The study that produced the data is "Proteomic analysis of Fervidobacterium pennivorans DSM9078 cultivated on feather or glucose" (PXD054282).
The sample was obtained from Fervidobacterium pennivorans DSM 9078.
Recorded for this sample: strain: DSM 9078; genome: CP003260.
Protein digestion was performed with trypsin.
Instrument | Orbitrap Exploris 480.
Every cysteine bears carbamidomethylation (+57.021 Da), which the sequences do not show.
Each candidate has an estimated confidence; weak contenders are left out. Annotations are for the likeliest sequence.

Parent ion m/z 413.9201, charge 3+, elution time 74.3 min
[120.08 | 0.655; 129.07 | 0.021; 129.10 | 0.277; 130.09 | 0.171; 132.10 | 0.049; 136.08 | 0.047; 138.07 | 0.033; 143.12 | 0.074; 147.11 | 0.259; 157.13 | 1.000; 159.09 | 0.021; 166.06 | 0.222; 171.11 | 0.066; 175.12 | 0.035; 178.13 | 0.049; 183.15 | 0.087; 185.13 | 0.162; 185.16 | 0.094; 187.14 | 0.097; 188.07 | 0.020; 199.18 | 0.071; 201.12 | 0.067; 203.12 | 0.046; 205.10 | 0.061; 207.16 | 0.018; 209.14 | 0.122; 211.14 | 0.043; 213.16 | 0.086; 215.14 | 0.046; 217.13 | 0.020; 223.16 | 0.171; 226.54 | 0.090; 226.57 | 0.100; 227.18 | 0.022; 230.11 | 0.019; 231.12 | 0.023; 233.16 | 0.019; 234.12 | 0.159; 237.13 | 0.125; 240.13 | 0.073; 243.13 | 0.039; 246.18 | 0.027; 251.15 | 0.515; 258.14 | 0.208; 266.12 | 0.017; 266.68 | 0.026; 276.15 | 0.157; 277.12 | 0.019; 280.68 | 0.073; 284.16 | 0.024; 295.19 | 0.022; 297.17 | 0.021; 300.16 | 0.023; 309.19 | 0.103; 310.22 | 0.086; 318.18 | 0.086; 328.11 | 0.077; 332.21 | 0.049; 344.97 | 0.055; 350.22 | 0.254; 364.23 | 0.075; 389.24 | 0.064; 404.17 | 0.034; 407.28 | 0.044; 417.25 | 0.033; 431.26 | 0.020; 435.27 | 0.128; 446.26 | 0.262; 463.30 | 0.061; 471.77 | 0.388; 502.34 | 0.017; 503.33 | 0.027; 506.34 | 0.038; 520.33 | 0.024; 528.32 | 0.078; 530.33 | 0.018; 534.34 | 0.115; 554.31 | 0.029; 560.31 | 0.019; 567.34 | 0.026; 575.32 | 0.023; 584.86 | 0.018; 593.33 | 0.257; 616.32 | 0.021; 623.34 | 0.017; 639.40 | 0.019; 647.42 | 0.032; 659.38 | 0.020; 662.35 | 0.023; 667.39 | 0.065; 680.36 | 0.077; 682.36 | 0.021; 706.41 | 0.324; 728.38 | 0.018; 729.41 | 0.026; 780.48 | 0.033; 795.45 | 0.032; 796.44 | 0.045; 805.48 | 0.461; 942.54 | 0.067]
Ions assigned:
147.11,y1
276.15,y2
389.24,y3
446.26,y4
593.33,y5
297.17,y5++
706.41,y6
805.48,y7
942.54,y8
471.77,y8++
528.32,y9++
584.86,y10++
185.13,b2
435.27,b4
534.34,b5
647.42,b6
129.10,y1-H2O
130.09,y1-NH3
258.14,y2-H2O
575.32,y5-H2O
417.25,b8-H2O++
157.13,a2
506.34,a5
143.12,int. GL-CO
171.11,int. GL
185.16,int. VL-CO
199.18,int. IL-CO
205.10,int. FG
209.14,int. HV-CO
213.16,int. VL
215.14,int. LE-CO
223.16,int. LH-CO
227.18,int. IL
237.13,int. HV
243.13,int. LE
251.15,int. LH
300.16,int. GLE
318.18,int. LFG
350.22,int. LHV
364.23,int. ILH
431.26,int. LFGL
463.30,int. ILHV
120.08,immonium F
Candidate sequences: {"AILHVLFGLEK": 0.99}
Elemental formula: C60H98N14O14; Calculated monoisotopic mass: 1238.7387 Da; Mass error: -0.2 ppm; Matched intensity: 74%; Organism: Fervidobacterium pennivorans; Observed mass: 1238.738 Da